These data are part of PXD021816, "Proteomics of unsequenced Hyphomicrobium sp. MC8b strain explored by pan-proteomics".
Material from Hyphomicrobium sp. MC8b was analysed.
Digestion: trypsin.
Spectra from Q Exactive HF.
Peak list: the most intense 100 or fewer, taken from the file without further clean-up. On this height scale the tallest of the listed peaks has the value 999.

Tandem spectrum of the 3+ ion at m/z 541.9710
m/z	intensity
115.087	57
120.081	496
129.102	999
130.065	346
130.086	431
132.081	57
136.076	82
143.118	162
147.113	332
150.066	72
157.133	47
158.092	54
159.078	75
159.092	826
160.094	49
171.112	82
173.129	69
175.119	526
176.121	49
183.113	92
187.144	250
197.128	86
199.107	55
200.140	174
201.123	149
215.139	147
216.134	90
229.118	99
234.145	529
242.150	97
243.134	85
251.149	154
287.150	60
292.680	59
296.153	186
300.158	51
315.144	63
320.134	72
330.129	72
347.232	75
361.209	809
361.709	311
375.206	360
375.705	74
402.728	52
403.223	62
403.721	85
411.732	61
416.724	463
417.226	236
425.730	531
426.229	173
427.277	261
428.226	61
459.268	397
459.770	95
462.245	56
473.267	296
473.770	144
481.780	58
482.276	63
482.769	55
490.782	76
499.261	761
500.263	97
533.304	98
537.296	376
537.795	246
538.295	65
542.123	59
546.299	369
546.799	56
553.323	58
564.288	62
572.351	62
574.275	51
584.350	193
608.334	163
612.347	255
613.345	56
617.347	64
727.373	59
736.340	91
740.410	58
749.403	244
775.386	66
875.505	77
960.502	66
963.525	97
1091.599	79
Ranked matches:
  GGLRDLHTLQWLSK (99%)
Mods: none
Molecular formula: C73H118N22O20
Monoisotopic mass: 1622.8893 Da
Error: +1.2 ppm
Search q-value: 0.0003
Measured neutral mass: 1622.891 Da
Order not shown by the fragments: G1-D5
Fragment matches: 129.102 y1-H2O, 130.086 y1-NH3, 143.118 int GL-CO, 147.113 y1, 159.092 imm(W), 160.094 imm(W) M+1, 171.112 int GL, 173.129 int LS-CO, 183.113 int LS-H2O, 187.144 int TL-CO, 197.128 int TL-H2O, 200.140 a3, 201.123 int LS, 215.139 int TL, 216.134 y2-H2O, 229.118 int DL, 234.145 y2, 242.150 int LQ, 251.149 int LH, 287.150 int QW-CO, 315.144 int QW, 347.232 y3, 375.206 b7++, 375.705 b7++ M+1, 416.724 b8-H2O++, 417.226 b8-H2O++ M+1, 425.730 b8++, 426.229 b8++ M+1, 428.226 int LQW, 473.267 b9-H2O++, 473.770 b9-H2O++ M+1, 482.276 b9++, 499.261 b5, 500.263 b5 M+1, 533.304 y4, 537.296 b10-H2O++, 537.795 b10-H2O++ M+1, 538.295 b10-H2O++ M+2, 546.299 b10++, 546.799 b10++ M+1, 584.350 a6, 612.347 b6, 613.345 b6 M+1, 749.403 b7, 875.505 y7, 963.525 b9, 1091.599 b10